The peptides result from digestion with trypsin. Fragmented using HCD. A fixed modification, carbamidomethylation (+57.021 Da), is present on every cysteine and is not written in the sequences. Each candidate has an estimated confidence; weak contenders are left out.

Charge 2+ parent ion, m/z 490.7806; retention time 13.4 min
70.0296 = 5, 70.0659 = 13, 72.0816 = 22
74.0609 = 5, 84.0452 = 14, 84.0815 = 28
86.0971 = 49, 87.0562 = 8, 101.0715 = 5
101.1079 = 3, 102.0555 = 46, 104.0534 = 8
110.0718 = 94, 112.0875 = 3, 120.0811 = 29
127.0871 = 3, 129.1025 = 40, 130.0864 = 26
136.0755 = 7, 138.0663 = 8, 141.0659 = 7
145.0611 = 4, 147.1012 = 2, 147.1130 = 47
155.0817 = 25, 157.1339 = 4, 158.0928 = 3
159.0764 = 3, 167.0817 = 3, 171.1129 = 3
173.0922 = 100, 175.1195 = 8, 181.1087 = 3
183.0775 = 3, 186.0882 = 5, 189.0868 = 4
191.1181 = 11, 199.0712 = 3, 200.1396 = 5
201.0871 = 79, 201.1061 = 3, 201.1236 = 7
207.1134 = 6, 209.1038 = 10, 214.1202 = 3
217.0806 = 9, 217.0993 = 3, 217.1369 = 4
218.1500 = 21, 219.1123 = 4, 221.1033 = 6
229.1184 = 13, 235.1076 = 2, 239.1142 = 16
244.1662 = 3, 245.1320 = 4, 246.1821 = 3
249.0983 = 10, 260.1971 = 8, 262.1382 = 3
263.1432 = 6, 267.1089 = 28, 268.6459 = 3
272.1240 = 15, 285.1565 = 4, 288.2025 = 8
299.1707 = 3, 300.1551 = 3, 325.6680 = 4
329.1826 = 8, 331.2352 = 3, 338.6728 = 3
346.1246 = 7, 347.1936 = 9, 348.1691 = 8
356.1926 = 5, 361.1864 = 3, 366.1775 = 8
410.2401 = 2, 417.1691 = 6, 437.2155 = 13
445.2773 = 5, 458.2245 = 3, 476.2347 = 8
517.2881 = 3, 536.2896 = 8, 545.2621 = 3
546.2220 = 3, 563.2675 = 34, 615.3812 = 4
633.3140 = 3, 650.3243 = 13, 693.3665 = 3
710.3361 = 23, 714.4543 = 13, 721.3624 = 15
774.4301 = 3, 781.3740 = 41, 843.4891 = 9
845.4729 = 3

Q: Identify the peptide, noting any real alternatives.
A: HEVAVNALK
Conf.: 0.99
Close rivals: none

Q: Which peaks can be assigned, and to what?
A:
  147.11 y1
  260.20 y2
  331.24 y3
  445.28 y4
  615.38 y6
  714.45 y7
  843.49 y8
  267.11 b2
  366.18 b3
  437.22 b4
  219.11 b4^2
  536.29 b5
  268.65 b5^2
  650.32 b6
  325.67 b6^2
  721.36 b7
  361.19 b7^2
  129.10 y1-H2O
  130.09 y1-NH3
  249.10 b2-H2O
  348.17 b3-H2O
  239.11 a2
  693.37 a7
  285.16 internal AVN
  299.17 internal NAL
  300.16 internal EVA
  356.19 internal AVNA
  72.08 imm V
  84.05 imm E-H2O
  84.08 imm K-NH3
  86.10 imm L/I
  87.06 imm N
  101.11 imm K
  102.06 imm E
  110.07 imm H

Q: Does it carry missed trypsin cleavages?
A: Count: 0.

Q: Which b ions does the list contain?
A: b2, b3, b4, b5, b6 and b7.